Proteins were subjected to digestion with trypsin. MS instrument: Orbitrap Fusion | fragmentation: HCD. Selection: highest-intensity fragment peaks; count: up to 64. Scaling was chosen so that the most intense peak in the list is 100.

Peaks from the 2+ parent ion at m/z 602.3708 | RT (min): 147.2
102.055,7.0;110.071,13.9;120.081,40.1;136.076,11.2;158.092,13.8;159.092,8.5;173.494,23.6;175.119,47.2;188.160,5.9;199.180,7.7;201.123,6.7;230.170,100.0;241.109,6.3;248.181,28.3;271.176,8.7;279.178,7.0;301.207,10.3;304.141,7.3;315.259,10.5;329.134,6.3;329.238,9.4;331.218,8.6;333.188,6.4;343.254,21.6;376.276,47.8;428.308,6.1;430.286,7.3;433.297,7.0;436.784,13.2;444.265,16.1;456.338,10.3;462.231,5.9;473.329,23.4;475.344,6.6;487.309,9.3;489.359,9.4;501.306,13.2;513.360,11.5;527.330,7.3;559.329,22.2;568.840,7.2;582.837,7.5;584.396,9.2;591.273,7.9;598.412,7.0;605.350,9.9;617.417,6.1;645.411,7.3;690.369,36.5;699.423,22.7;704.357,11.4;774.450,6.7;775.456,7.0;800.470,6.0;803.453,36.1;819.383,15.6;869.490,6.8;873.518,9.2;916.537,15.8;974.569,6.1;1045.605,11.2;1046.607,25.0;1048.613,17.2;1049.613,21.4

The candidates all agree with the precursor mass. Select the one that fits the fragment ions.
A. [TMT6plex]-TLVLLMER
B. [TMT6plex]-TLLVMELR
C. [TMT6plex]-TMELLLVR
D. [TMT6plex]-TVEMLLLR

D
Match counts for b and y ions: 3 for A, 4 for B, 3 for C and 10 for D.

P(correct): 99%
Annotated peaks:
* 102.06 = immonium E
* 158.09 = y1-NH3
* 175.12 = y1
* 230.17 = whole tag
* 271.18 = y2-NH3
* 331.22 = b1
* 430.29 = b2
* 559.33 = b3
* 645.41 = y5
* 690.37 = b4
* 774.45 = y6
* 775.46 = a5
* 803.45 = b5
* 873.52 = y7
* 916.54 = b6